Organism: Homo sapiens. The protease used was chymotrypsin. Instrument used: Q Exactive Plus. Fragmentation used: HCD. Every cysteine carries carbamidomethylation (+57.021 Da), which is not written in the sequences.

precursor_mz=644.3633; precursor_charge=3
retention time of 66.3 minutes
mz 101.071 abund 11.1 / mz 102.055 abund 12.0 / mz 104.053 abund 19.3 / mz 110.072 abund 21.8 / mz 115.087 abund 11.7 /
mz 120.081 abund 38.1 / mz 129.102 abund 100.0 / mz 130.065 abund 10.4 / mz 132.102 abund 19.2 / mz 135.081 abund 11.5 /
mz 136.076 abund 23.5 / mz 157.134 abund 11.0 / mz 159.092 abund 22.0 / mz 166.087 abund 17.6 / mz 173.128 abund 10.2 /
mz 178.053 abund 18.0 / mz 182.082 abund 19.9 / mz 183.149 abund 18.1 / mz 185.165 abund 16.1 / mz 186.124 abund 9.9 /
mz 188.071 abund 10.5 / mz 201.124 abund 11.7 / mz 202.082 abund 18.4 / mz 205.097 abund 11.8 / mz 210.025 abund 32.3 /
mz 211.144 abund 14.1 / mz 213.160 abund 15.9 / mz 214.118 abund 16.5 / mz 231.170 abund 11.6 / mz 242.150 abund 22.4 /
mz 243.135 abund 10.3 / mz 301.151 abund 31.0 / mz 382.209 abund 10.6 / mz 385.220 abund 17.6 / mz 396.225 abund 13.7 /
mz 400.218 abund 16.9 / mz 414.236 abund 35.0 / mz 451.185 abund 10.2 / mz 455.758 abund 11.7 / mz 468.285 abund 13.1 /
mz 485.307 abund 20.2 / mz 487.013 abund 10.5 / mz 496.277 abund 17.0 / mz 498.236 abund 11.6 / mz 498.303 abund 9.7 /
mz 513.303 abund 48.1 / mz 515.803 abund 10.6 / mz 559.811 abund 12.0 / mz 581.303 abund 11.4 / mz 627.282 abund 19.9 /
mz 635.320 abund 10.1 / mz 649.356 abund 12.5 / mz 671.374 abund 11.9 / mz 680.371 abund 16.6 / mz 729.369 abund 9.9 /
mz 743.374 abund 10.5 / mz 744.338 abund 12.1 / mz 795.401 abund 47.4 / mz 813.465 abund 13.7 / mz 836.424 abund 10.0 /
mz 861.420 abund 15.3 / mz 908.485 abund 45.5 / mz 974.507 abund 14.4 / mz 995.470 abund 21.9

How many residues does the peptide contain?
19 residues long.

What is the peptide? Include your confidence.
{"AAKNKTGAAPIIDVVRSGY": "99%"}

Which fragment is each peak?
182.082 -> y1 | 581.303 -> y5 | 680.371 -> y6 | 795.401 -> y7 | 908.485 -> y8 | 559.811 -> y10^2 | 385.220 -> b4 | 671.374 -> b7 | 813.465 -> b9 | 455.758 -> b10^2 | 115.087 -> a2 | 301.151 -> internal TGAA | 136.076 -> Imm-Y

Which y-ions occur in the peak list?
y1, y5, y6, y7, y8 and y10.

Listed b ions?
b4, b7, b9 and b10.

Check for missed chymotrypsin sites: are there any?
The peptide contains none.